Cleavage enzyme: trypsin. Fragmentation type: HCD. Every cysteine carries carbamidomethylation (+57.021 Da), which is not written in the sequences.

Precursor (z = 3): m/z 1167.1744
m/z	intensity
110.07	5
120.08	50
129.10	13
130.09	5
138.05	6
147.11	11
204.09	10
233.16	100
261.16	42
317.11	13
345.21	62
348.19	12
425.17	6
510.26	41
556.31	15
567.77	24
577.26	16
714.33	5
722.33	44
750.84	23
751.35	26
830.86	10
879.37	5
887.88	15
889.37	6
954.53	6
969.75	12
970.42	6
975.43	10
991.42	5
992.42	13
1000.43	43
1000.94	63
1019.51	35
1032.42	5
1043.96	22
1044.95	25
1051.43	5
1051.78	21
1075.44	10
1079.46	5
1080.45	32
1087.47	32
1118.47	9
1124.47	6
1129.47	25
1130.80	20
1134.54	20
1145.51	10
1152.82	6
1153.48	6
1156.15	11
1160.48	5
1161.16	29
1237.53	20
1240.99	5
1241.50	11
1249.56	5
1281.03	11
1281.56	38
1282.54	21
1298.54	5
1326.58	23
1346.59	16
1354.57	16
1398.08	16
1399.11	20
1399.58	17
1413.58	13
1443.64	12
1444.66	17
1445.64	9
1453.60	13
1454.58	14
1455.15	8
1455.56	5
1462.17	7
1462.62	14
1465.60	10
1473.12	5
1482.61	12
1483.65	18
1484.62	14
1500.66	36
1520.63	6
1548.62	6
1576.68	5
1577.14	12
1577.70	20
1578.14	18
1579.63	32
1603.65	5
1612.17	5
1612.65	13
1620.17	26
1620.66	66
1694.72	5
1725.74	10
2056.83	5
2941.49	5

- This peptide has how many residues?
  It has 31 residues.

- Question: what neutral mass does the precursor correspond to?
  The expression (m/z − 1.00728) × 3 evaluates to 3498.501 Da.

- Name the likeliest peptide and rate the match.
  IFSGGDQSFSHYSSPQNCGPPDDFRCPNPTK
Estimated confidence: almost certain, 99%

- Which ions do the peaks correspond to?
  110.07 = Imm-H, 120.08 = Imm-F, 129.10 = y1-H2O, 130.09 = y1-NH3, 147.11 = y1, 233.16 = a2, 261.16 = b2, 317.11 = internal SGGD, 345.21 = y3, 348.19 = b3, 425.17 = internal PPDD, 510.26 = y8++, 556.31 = y5, 567.77 = y9++, 577.26 = b6, 722.33 = y12++, 750.84 = y13++, 751.35 = y13++ 13C, 830.86 = y14++, 879.37 = y15-NH3++, 887.88 = y15++, 991.42 = b18-H2O++, 1000.43 = b18++, 1000.94 = b18++ 13C, 1019.51 = y8, 1043.96 = y18++, 1080.45 = y29+++, 1087.47 = y19++, 1129.47 = y30+++, 1134.54 = y9, 1145.51 = b11-H2O, 1160.48 = y20-NH3++, 1161.16 = precursor-H2O+++, 1237.53 = y21++, 1240.99 = b23++, 1241.50 = b23++ 13C, 1249.56 = y10, 1281.03 = y22++, 1326.58 = b12, 1354.57 = y23++, 1398.08 = y24++, 1413.58 = b13, 1443.64 = y12, 1453.60 = y25-NH3++, 1482.61 = b14-H2O, 1483.65 = y13-NH3, 1500.66 = b14, 1576.68 = y28++, 1578.14 = b28++, 1620.17 = y29++, 1620.66 = y29++ 13C, 1725.74 = b16, 2056.83 = b19